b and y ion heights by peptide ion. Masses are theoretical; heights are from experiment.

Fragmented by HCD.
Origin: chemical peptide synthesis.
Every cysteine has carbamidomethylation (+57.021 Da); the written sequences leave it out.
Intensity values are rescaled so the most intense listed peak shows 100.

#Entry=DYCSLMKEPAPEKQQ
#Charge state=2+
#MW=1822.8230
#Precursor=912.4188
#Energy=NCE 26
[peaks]
peak 1195.5122 / 50 b10
peak 1185.5933 / 50 y10
peak 1054.5527 / 33 y9
peak 1027.4224 / 83 b8
peak 926.4578 / 33 y8
peak 854.9053 / 50 y14++
peak 839.3842 / 100 b14++
peak 797.4152 / 100 y7
peak 773.3736 / 33 y13++
peak 639.2443 / 33 b5
peak 629.3253 / 100 y5
peak 439.1282 / 17 b3
peak 403.2299 / 33 y3
peak 275.1350 / 33 y2
peak 147.0764 / 50 y1

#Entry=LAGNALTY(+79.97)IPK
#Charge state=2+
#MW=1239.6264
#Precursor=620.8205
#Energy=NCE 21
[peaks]
peak 1127.5497 / 10 y10
peak 1056.5126 / 77 y9
peak 999.4911 / 14 y8
peak 997.4754 / 54 b9
peak 885.4481 / 39 y7
peak 884.3914 / 11 b8
peak 814.4110 / 100 y6
peak 701.3270 / 96 y5
peak 641.3617 / 3 b7
peak 600.2793 / 27 y4
peak 564.2784 / 31 y10++
peak 540.3140 / 23 b6
peak 528.7599 / 62 y9++
peak 500.2492 / 3 y8++
peak 427.2299 / 37 b5
peak 357.2496 / 11 y3
peak 356.1928 / 32 b4
peak 244.1656 / 65 y2
peak 242.1499 / 11 b3
peak 185.1284 / 47 b2
peak 147.1128 / 16 y1

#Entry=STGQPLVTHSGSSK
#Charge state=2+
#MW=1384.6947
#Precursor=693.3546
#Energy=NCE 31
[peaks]
peak 1197.6222 / 4 y12
peak 1012.5422 / 100 y10
peak 915.4894 / 7 y9
peak 802.4053 / 15 y8
peak 703.3369 / 20 y7
peak 602.2892 / 7 y6
peak 599.3148 / 4 y12++
peak 506.7747 / 26 y10++
peak 465.2303 / 6 y5
peak 458.2484 / 1 y9++
peak 378.1983 / 1 y4
peak 374.1670 / 12 b4
peak 234.1448 / 1 y2
peak 189.0870 / 26 b2

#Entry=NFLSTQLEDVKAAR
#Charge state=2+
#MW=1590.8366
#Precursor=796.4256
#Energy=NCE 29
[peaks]
peak 1330.7325 / 32 y12
peak 1217.6484 / 100 y11
peak 1130.6165 / 47 y10
peak 1048.4945 / 3 b9
peak 1029.5687 / 34 y9
peak 901.5101 / 50 y8
peak 804.4250 / 5 b7
peak 788.4261 / 61 y7
peak 739.4041 / 16 y13++
peak 691.3409 / 5 b6
peak 665.8699 / 61 y12++
peak 659.3835 / 21 y6
peak 609.3279 / 37 y11++
peak 565.8118 / 13 y10++
peak 544.3566 / 29 y5
peak 515.2880 / 3 y9++
peak 462.2347 / 16 b4
peak 445.2881 / 16 y4
peak 375.2027 / 84 b3
peak 317.1932 / 21 y3
peak 262.1186 / 100 b2
peak 246.1561 / 11 y2
peak 175.1190 / 11 y1

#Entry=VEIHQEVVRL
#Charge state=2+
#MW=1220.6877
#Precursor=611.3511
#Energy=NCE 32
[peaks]
peak 993.5840 / 25 y8
peak 880.4999 / 68 y7
peak 743.4410 / 100 y6
peak 736.3624 / 9 b6
peak 615.3824 / 36 y5
peak 607.3198 / 9 b5
peak 561.8170 / 14 y9++
peak 545.8038 / 7 b9++
peak 497.2956 / 41 y8++
peak 486.3398 / 8 y4
peak 479.2613 / 13 b4
peak 440.7536 / 99 y7++
peak 387.2714 / 4 y3
peak 288.2030 / 8 y2
peak 229.1183 / 43 b2
peak 132.1019 / 12 y1

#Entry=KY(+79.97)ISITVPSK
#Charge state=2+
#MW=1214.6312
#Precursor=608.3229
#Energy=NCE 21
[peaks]
peak 1087.5435 / 11 y9
peak 885.4481 / 59 b7
peak 844.5139 / 4 y8
peak 786.3798 / 5 b6
peak 731.4298 / 5 y7
peak 685.3320 / 17 b5
peak 572.2480 / 2 b4
peak 531.3137 / 19 y5
peak 485.2160 / 5 b3
peak 430.2660 / 8 y4
peak 372.1319 / 5 b2
peak 331.1976 / 100 y3
peak 234.1448 / 2 y2
peak 147.1128 / 5 y1

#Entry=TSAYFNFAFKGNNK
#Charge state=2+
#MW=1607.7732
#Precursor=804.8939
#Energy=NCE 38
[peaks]
peak 1186.6003 / 20 y10
peak 1039.5320 / 35 y9
peak 925.4890 / 28 y8
peak 778.4206 / 48 y7
peak 707.3835 / 59 y6
peak 560.3151 / 65 y5
peak 432.2201 / 100 y4
peak 423.1874 / 13 b4
peak 375.1987 / 15 y3
peak 261.1557 / 26 y2
peak 260.1241 / 65 b3
peak 189.0870 / 43 b2
peak 147.1128 / 20 y1

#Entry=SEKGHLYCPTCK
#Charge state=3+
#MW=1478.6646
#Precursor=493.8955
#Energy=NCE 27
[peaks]
peak 975.4353 / 8 b8
peak 941.4219 / 8 y7
peak 828.3379 / 47 y6
peak 815.4046 / 12 b7
peak 696.8235 / 7 y11++
peak 667.2868 / 9 b11++
peak 665.2745 / 68 y5
peak 652.3413 / 30 b6
peak 632.3022 / 83 y10++
peak 587.2715 / 9 b10++
peak 568.2548 / 24 y9++
peak 539.7441 / 8 y8++
peak 539.2573 / 53 b5
peak 536.7477 / 3 b9++
peak 505.2439 / 100 y4
peak 488.2213 / 54 b8++
peak 471.2146 / 7 y7++
peak 414.6726 / 8 y6++
peak 408.2060 / 33 b7++
peak 333.1409 / 10 y5++
peak 326.6743 / 25 b6++
peak 307.1435 / 16 y2
peak 270.1323 / 12 b5++
peak 253.1256 / 9 y4++
peak 217.0819 / 24 b2
peak 147.1128 / 9 y1

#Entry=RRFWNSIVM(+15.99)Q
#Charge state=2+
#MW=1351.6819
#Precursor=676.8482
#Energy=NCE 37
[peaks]
peak 1059.5847 / 15 b8
peak 960.5162 / 22 b7
peak 847.4322 / 11 b6
peak 760.4001 / 7 b5
peak 646.3572 / 7 b4
peak 603.8137 / 16 b9++
peak 530.2960 / 85 b8++
peak 480.7617 / 92 b7++
peak 460.2779 / 3 b3
peak 424.2197 / 100 b6++
peak 393.1802 / 6 y3
peak 380.7037 / 16 b5++
peak 313.2095 / 13 b2
peak 294.1118 / 44 y2
peak 147.0764 / 65 y1